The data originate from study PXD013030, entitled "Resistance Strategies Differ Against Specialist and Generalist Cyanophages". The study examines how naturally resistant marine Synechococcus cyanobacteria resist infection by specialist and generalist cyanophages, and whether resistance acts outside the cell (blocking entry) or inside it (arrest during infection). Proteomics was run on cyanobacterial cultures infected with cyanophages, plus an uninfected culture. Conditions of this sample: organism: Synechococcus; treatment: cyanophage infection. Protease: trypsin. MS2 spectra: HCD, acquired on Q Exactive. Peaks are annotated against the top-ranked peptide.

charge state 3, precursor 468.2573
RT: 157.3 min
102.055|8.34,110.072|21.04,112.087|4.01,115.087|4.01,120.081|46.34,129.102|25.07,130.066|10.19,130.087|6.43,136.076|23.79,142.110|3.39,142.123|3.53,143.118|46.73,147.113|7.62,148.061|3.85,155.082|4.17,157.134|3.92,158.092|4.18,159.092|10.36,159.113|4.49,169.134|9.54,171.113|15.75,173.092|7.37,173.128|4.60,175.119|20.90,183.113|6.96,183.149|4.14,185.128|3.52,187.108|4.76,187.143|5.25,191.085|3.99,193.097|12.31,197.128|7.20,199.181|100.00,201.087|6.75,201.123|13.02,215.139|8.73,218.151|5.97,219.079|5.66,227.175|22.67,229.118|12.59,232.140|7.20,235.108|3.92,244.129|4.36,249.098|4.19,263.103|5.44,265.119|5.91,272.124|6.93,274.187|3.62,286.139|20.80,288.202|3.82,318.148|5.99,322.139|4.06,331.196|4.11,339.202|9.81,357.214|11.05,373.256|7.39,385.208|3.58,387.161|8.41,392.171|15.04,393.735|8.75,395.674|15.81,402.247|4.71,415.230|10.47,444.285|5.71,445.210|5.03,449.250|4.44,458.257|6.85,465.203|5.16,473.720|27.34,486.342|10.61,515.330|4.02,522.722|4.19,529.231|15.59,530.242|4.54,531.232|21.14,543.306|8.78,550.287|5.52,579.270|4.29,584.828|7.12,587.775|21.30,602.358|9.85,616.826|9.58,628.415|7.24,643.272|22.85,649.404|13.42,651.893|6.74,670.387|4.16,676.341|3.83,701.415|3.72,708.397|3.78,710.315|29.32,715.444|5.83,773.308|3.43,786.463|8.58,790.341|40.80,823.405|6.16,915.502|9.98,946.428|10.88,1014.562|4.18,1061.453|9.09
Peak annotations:
- immonium E, 102.055
- immonium H, 110.072
- immonium R-NH3, 112.087
- immonium Y, 136.076
- a2, 143.118
- y1-NH3, 158.092
- b2, 171.113
- y1, 175.119
- y2, 274.187
- b3, 318.148
- y3, 373.256
- y6++, 393.735
- y7-H2O++, 449.250
- y7++, 458.257
- y4, 486.342
- y9++, 543.306
- y10-CH4SO++, 584.828
- y10++, 616.826
- y5, 649.404
- y6, 786.463
- y7, 915.502
Putative IDs:
1. GLM[Oxidation]AVEHYLVVR, confident
Molecular formula: C63H103N17O17S; Theoretical neutral mass: 1401.7439 Da; Intensity explained: 23%; Bonds covered: 9 of 11; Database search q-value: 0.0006; Precursor neutral mass: 1401.750 Da; Order taken from the database: G1-L2, A4-V5